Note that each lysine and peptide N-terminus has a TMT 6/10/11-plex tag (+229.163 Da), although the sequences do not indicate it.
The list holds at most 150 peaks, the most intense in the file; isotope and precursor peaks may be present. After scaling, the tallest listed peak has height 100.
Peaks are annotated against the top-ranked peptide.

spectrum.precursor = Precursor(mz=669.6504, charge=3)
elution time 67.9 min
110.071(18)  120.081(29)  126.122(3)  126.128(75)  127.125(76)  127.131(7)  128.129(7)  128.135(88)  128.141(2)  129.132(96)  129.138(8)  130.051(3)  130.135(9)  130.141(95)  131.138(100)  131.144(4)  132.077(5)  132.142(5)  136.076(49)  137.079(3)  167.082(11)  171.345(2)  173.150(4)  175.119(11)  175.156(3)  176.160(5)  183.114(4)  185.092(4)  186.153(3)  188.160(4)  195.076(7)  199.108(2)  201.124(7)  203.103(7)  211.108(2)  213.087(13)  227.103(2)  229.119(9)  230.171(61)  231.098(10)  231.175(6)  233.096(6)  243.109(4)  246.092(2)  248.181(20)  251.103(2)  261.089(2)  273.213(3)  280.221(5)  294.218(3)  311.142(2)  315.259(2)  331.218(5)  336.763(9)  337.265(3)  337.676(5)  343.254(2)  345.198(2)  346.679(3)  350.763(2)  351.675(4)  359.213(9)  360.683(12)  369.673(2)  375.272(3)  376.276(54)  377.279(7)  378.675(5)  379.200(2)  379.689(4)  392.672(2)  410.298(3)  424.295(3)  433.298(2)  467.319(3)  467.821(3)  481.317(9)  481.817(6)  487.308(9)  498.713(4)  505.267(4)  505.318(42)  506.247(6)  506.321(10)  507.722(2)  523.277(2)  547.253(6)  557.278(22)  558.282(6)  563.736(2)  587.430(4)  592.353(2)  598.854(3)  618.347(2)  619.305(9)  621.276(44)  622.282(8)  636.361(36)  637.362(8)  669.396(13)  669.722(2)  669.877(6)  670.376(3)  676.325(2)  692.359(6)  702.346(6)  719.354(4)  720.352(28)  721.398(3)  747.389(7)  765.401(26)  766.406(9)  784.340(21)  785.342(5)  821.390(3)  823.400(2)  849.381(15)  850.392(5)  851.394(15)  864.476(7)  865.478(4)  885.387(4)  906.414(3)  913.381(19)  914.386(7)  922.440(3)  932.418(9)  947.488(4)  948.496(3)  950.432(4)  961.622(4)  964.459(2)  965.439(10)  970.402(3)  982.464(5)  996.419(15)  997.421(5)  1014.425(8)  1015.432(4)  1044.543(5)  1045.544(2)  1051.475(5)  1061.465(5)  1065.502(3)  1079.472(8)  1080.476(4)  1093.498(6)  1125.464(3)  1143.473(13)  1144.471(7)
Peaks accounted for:
tag reporter	126.122
tag reporter	126.128
tag reporter	127.125
tag reporter	127.131
tag reporter	128.129
tag reporter	128.135
tag reporter	128.141
tag reporter	129.132
tag reporter	129.138
tag reporter	130.135
tag reporter	130.141
tag reporter	131.138
tag reporter	131.144
tag reporter isotope	132.142
immonium Y	136.076
immonium Y isotope	137.079
EV-CO internal	201.124
ET-CO internal	203.103
EV-H2O internal	211.108
ET-H2O internal	213.087
EV internal	229.119
intact tag	230.171
ET internal	231.098
intact tag isotope	231.175
EM-CO internal	233.096
EM internal	261.089
a1	331.218
b1	359.213
y1	376.276
y1 isotope	377.279
y2-H2O	487.308
y2	505.318
b2	506.247
y2 isotope	506.321
b3-CH4SO	557.278
b3-CH4SO isotope	558.282
y3-H2O	618.347
b3	621.276
b3 isotope	622.282
y3	636.361
y3 isotope	637.362
y4-H2O	747.389
y4	765.401
y4 isotope	766.406
b4	784.340
b4 isotope	785.342
b5-CH4SO	849.381
y5	864.476
y5 isotope	865.478
a5	885.387
b5	913.381
b5 isotope	914.386
b6-CH4SO	950.432
b6-H2O	996.419
b6-H2O isotope	997.421
b6	1014.425
b6 isotope	1015.432
b7-CH4SO	1079.472
b7-CH4SO isotope	1080.476
b7-H2O	1125.464
b7	1143.473
b7 isotope	1144.471
Interpretation: EM(ox)DYETEVEMEK
Estimated probability: 0.99
Error: +1.4 ppm
Probable co-eluting peptide: KLFNPPEESEK, 3+, precursor 669.06. Ions: y3 592.353, y4 721.398, y6 947.488, b4 961.622, y7 1044.543

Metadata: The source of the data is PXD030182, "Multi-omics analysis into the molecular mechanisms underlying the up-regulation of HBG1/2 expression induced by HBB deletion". Origin (species): Homo sapiens. Recorded for this sample: strain: HUDEP2; material: cells; mixed conditions: wild type and HBB knockout. The digestion used trypsin. Acquisition details: instrument LTQ Orbitrap, fragmentation HCD.